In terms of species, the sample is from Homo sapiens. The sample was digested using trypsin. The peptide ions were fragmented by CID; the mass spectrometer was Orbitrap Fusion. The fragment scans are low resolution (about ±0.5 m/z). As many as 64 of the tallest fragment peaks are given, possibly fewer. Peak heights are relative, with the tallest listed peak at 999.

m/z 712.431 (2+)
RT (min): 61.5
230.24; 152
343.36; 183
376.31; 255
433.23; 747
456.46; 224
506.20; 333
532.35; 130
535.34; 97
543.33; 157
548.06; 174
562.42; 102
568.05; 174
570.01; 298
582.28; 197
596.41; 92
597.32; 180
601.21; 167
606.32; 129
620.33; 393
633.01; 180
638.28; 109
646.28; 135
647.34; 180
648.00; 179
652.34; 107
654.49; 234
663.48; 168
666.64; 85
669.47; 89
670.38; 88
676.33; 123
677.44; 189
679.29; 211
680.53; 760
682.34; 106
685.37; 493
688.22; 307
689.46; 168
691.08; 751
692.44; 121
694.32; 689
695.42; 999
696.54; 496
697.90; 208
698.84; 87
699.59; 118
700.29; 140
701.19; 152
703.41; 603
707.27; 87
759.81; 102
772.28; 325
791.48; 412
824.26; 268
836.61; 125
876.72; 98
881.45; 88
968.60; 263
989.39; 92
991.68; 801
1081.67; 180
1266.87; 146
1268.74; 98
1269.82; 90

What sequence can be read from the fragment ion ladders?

The neutral mass is 1422.847 Da for the 2+ precursor at m/z 712.431.

y series, C-terminal residue first, counted from water plus a proton (19.018):
y1 376.31: +357.29 = K(+229.16)
y2 433.23: +56.92 = G
y ion 881.45: +448.22 = a gap of unknown composition
y ion 968.60: +87.15 = S
y ion 1081.67: +113.07 = L/I
From the final y ion to the full peptide (MH+): 342.18 = L/I with the terminal +229.16

The b-ion series, read from the N-terminus, with a start of 1.007 (one proton):
b1 343.36: +342.35 = L/I with the terminal +229.16
b2 456.46: +113.10 = L/I
b3 543.33: +86.87 = S
b5 876.72: +333.39 = a gap that could be F + W, or M(+15.99) + W
b6 991.68: +114.96 = D
Remaining mass between the last b ion and MH+ - H2O: 414.16 = a gap that could be G + K(+229.16)

Reading, N- to C-terminus: (+229.16)-LLS{333.39}DGK(+229.16) (unresolved stretches are given as masses). Any L could be I.

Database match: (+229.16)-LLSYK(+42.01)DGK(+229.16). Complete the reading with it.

The gap of 333.39 is YK(+42.01), calculated 333.169.
The peptide's calculated mass is 1422.849 Da.

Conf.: 0.99
Peaks accounted for: {"343.36": "b1", "376.31": "y1", "433.23": "y2", "456.46": "b2", "543.33": "b3", "703.41": "precursor-H2O(2+)", "876.72": "b5", "881.45": "y5", "968.60": "y6", "991.68": "b6", "1081.67": "y7"}